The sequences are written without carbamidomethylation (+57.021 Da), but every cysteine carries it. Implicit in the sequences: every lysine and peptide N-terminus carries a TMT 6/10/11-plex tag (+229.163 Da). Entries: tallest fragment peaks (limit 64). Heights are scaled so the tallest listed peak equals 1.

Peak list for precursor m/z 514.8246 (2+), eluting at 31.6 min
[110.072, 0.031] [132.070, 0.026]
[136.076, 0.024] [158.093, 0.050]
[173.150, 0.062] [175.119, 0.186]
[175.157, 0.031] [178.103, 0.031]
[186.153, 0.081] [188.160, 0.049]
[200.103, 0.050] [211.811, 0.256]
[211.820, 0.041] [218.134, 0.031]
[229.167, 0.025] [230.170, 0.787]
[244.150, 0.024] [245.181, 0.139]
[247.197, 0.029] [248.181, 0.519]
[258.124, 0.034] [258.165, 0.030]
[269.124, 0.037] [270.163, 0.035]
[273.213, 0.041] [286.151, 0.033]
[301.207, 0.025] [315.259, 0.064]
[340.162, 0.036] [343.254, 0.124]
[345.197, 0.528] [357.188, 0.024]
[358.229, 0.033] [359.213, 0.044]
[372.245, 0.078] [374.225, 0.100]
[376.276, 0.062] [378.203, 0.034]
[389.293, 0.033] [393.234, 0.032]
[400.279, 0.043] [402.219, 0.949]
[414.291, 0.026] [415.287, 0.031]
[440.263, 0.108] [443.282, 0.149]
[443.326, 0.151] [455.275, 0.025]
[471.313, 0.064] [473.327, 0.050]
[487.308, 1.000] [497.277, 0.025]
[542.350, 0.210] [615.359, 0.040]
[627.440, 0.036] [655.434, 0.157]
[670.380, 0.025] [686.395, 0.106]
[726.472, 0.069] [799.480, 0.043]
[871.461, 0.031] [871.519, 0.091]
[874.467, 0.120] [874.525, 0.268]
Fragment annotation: 158.093 [y1-NH3], 175.119 [y1], 200.103 [int. AGA], 230.170 [tag ion], 244.150 [y4 2+], 286.151 [y2-NH3], 315.259 [a1], 343.254 [b1], 357.188 [y3-NH3], 414.291 [b2], 471.313 [b3], 542.350 [b4], 615.359 [y6], 627.440 [a5], 655.434 [b5], 686.395 [y7], 726.472 [b6]
Match: LAGAIAQR
Match probability: 99%
Runners-up: none
Modified residues: only the fixed ones; Share of listed intensity explained: 27%; Order not fixed by the main ion series: none

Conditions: The analysed material came from Synechococcus elongatus PCC 7942 = FACHB-805. Conditions of this sample: strain: PCC 7942; method: TMT labelling, nanoLC-MS/MS Q Exactive HF-X, HCD DDA; mixed conditions: uninduced, 2 h induced, 4 h induced degron system (3 replicates each). The protease here was trypsin.